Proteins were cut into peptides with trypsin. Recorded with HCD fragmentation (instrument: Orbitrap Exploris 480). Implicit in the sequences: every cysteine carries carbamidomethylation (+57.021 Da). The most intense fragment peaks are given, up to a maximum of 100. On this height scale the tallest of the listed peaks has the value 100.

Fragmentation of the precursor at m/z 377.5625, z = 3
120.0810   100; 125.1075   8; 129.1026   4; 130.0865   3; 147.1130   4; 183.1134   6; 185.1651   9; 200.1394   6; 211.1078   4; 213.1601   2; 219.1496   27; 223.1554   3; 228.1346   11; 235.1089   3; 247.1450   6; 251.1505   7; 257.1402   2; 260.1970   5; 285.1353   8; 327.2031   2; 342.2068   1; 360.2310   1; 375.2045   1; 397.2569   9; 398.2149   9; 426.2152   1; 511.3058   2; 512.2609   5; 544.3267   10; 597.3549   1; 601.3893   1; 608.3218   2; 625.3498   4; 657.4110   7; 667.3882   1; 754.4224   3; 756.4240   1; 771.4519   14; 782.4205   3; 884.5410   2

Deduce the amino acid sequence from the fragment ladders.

The precursor, m/z 377.5625 with charge state 3+, has neutral mass 1129.666 Da.

Start at 19.018 (water plus a proton) and follow the y series from the C-terminus:
y1 147.1130: +128.0952 = K
y2 260.1970: +113.0840 = L/I
y3 397.2569: +137.0599 = H
y4 544.3267: +147.0698 = F
y5 657.4110: +113.0843 = L/I
y6 771.4519: +114.0409 = N
y7 884.5410: +113.0891 = L/I
How far from the last y ion to MH+? 246.13 = a gap (could be F + V, in either order)

We read the b series from the N-terminus, starting from a proton (1.007):
b2 247.1450: +246.1377 = a gap (could be F + V, in either order)
b3 360.2310: +113.0860 = L/I

Together the steps give (246.1377 Da)LNLFHLK, with each open stretch written as its mass. Any L could be I.

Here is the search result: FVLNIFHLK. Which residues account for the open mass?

The gap of 246.1377 is FV, calculated 246.137.
The whole peptide comes to 1129.665 Da, against 1129.666 measured.

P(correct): 0.99
Interpreted peaks: 120.0810 is immonium F, 219.1496 is a2, 771.4519 is y6, 228.1346 is int LN, 544.3267 is y4, 185.1651 is int VL-CO, 397.2569 is y3, 285.1353 is int FH, 657.4110 is y5, 251.1505 is int HL, 200.1394 is int LN-CO, 247.1450 is b2, 260.1970 is y2, 512.2609 is int NIFH, 147.1130 is y1, 129.1026 is y1-H2O, 130.0865 is y1-NH3, 754.4224 is y6-NH3, 223.1554 is int HL-CO, 884.5410 is y7, 213.1601 is int VL, 257.1402 is int FH-CO, 327.2031 is int VLN, 511.3058 is int IFHL, 375.2045 is int NIF, 360.2310 is b3